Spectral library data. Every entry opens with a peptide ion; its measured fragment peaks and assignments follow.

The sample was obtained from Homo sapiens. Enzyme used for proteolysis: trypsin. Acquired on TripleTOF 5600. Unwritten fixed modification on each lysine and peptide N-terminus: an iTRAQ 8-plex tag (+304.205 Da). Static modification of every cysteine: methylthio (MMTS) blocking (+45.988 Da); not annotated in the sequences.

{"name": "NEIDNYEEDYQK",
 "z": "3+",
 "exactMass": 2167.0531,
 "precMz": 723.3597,
 "mass": [102.055,136.075,137.081,139.085,141.097,143.103,145.107,147.108,201.183,203.182,205.191,213.086,219.194,221.195,223.204,227.071,230.076,233.095,241.086,250.118,251.100,258.148,259.094,261.092,265.118,278.117,279.100,281.187,293.119,305.213,343.172,344.163,348.127,356.110,363.209,390.143,419.251,450.309,451.317,520.297,548.296,561.364,562.352,579.378,633.388,661.383,742.442,743.436,776.405,857.472,874.411,890.461,968.485,968.548,986.516,1025.479,1025.546,1036.478,1053.534,1053.538,1054.504,1182.550,1182.623,1426.632],
 "relInt": [39,999,21,34,48,82,106,48,226,73,38,39,128,49,29,39,33,34,68,34,77,24,48,24,29,24,34,34,73,59,24,83,50,44,24,24,174,24,494,65,314,78,193,131,30,189,135,16,149,79,29,218,49,25,54,24,19,20,68,34,24,24,19,63],
 "assignment": ["Imm-E","Imm-Y","","","","","","","","","","","","","","","int. DN","","","","","","int. EE","","","","int. DY","","","tag ion","","","","","y3-17^2","","b1","","y1","a2","b2","y2-18","y2-17","y2","a3","b3","y3","","b4","y4","","b5","y5-18","","y5","","","b6-17","b6","","","b7","","b9"]}
Certainty: 99%

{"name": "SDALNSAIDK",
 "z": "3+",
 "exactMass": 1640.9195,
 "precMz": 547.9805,
 "mass": [129.102,133.085,136.076,139.089,141.094,143.102,145.106,147.111,149.121,158.084,159.101,161.113,162.099,163.112,169.110,175.117,184.073,188.112,199.101,201.106,201.184,202.086,203.187,205.192,215.122,219.196,221.195,223.205,233.134,262.152,284.180,305.213,330.188,376.253,388.284,408.251,418.296,420.240,434.250,436.256,437.736,440.286,447.248,451.319,459.281,461.303,481.266,491.281,503.246,507.268,530.366,531.354,566.343,578.308,679.429,691.396,692.400,719.373,750.465,791.385,874.489,875.465,893.477,964.546],
 "relInt": [72,50,105,55,128,288,251,134,44,50,72,61,39,61,45,72,78,66,61,100,582,111,244,108,139,407,174,61,55,117,100,231,44,36,62,34,78,39,50,161,68,58,50,687,69,40,999,35,85,272,85,39,327,515,188,96,151,49,34,39,54,103,36,57],
 "assignment": ["","","","","","","","","","","","","","","","","","","","","","","","","","","","","","","","tag ion","","","","","","","","","","","","y1","","","","","","b2","","","y2","b3","y3","b4","","","y4","","","","",""]}
Certainty: 99%

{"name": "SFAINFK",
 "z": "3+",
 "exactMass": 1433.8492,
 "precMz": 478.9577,
 "mass": [103.056,104.054,129.102,130.066,136.078,139.090,141.098,143.105,145.105,147.111,149.117,157.134,158.088,159.098,161.112,163.111,165.116,175.122,185.125,188.113,188.153,201.184,203.185,205.193,215.124,217.098,217.138,219.193,221.194,223.200,228.138,234.125,243.118,304.230,305.212,305.214,362.235,373.229,374.233,392.244,418.297,419.254,434.254,440.278,451.315,493.305,511.318,521.303,532.343,538.326,539.311,549.336,582.351,598.383,608.364,609.359,610.345,662.381,695.404,712.435,723.433,738.385,808.481,837.474],
 "relInt": [51,37,53,58,44,75,126,282,225,130,72,74,51,58,44,54,43,51,52,37,61,629,140,92,66,67,48,281,89,58,41,92,107,51,212,127,60,44,504,346,223,133,50,110,671,156,219,290,62,65,685,59,195,245,51,68,999,48,178,211,140,54,44,92],
 "assignment": ["","","","","","","","","","","","","","","","","","","","","","","","","","","","","","","","","","","tag ion","","","","","b1","","","","","y1","","a2","b2-18","","","b2","","a3","y2","","","b3","","y3-17","y3","b4","","y4-17","b5"]}
Certainty: 99%